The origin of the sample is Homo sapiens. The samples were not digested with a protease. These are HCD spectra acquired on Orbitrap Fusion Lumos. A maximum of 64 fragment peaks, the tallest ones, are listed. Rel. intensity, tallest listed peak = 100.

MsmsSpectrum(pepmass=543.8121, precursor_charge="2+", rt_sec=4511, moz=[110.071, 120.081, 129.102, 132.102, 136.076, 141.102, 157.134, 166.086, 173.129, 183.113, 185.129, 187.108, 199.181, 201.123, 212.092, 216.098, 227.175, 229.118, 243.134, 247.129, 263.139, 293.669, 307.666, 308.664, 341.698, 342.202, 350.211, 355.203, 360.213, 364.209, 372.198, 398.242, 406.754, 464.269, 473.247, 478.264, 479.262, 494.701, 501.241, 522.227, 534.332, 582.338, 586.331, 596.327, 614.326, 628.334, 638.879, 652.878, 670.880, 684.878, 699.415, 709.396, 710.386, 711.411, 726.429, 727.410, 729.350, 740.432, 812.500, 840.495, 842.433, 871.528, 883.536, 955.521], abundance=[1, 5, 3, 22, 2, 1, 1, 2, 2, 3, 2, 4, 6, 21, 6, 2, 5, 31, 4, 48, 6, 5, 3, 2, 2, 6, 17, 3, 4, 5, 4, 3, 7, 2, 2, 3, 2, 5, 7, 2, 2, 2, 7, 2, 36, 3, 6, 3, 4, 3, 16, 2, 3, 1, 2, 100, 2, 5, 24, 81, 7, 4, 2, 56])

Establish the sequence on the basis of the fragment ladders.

The precursor appears at m/z 543.8121 with charge 2+; its neutral mass is 1085.610 Da.

Series: y; read from: C-terminus; start: water plus a proton (19.018):
y1 132.102: +113.084 = L/I
y2 247.129: +115.027 = D
y3 360.213: +113.084 = L/I
y? 871.528: +511.315 = an unassigned stretch
Taking the last y ion from MH+ leaves 215.09 = a mass that would fit N + T, or Q + S

b ladder, starting at 1.007 for a proton, read from the N-terminus:
b2 216.098: +215.091 = a mass that would fit N + T, or Q + S
b3 372.198: +156.100 = R
b4 501.241: +129.043 = E
b5 614.326: +113.085 = L/I
b6 727.410: +113.084 = L/I
b7 840.495: +113.085 = L/I
b8 955.521: +115.026 = D
Mass difference, last b ion to MH+ minus H2O: 113.09 = L/I

Together the steps give (215.091 Da)RELLLDL, with each open stretch written as its mass. Leu and Ile weigh the same, so both are written L.

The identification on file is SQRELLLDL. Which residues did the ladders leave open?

215.091 = SQ (calculated 215.091)
Calculated mass 1085.608 Da; observed 1085.610 Da.

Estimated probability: 0.99
Assignments: 132.102 [y1] | 247.129 [y2] | 360.213 [y3] | 871.528 [y7] | 216.098 [b2] | 372.198 [b3] | 501.241 [b4] | 614.326 [b5] | 307.666 [b5++] | 727.410 [b6] | 364.209 [b6++] | 840.495 [b7] | 955.521 [b8] | 478.264 [b8++] | 229.118 [y2-H2O] | 342.202 [y3-H2O] | 709.396 [b6-H2O] | 710.386 [b6-NH3] | 355.203 [b6-H2O++] | 473.247 [a4] | 586.331 [a5] | 699.415 [a6] | 812.500 [a7] | 199.181 [LL-CO internal] | 227.175 [LL internal] | 243.134 [EL internal]